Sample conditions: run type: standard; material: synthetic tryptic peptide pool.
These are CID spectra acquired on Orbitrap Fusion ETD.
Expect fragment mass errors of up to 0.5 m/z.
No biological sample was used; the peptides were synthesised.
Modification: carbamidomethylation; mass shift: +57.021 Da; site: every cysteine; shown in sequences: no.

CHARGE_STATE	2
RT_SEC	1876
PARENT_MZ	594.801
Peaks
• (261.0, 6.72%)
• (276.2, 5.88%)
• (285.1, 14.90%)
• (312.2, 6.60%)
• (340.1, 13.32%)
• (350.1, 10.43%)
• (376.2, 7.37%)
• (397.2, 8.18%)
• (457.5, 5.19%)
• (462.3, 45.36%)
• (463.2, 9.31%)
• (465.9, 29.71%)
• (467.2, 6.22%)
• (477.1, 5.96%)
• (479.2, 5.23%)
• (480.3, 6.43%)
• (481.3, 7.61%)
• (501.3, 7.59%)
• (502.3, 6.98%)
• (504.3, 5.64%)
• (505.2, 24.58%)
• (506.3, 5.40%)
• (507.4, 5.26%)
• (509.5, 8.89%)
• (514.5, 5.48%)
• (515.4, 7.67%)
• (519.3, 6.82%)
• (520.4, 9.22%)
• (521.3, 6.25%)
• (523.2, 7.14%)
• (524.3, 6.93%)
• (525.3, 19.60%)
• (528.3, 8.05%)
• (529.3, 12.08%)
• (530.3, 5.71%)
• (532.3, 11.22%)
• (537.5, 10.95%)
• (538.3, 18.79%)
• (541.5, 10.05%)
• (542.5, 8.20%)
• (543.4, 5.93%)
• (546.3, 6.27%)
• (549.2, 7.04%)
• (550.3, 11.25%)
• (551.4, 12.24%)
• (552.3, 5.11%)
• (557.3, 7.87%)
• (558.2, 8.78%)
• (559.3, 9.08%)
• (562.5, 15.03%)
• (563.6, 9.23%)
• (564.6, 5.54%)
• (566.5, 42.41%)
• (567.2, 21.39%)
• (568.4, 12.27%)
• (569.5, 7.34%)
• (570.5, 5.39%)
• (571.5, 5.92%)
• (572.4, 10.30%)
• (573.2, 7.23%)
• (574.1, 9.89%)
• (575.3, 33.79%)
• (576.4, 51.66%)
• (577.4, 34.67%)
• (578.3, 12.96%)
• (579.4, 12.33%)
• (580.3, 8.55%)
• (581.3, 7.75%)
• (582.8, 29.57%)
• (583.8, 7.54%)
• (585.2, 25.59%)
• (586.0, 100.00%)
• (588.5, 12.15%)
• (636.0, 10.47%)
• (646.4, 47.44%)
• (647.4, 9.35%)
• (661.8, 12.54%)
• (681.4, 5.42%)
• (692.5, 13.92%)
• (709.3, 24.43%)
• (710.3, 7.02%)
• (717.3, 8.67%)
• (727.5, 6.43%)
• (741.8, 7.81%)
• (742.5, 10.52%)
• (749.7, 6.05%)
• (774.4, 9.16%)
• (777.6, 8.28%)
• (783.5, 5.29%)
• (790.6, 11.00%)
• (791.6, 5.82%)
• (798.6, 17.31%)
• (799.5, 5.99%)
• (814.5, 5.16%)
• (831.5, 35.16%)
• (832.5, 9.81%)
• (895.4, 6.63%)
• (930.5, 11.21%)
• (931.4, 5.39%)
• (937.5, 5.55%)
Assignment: EEVGQAIWEK
Chance of being right: 0.99
Modifications: none
Elemental formula: C53H81N13O18
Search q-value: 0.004
Measured neutral mass: 1187.587 Da
Annotation:
- prec-H2O++, 586.0
- y5+, 646.4
- y3+, 462.3
- y7+, 831.5
- y4+, 575.3
- y8++, 465.9
- b7-H2O+, 709.3
- b5-H2O+, 525.3
- b3-H2O+, 340.1
- y8+, 930.5
- y7+ iso1, 832.5
- y5+ iso1, 647.4
- y3+ iso1, 463.2
- y6+, 774.4
- b4-H2O+, 397.2
- y4-H2O+, 557.3
- b8-H2O+, 895.4
- b7+, 727.5
- y2+, 276.2
- y8+ iso1, 931.4
- y7-NH3+, 814.5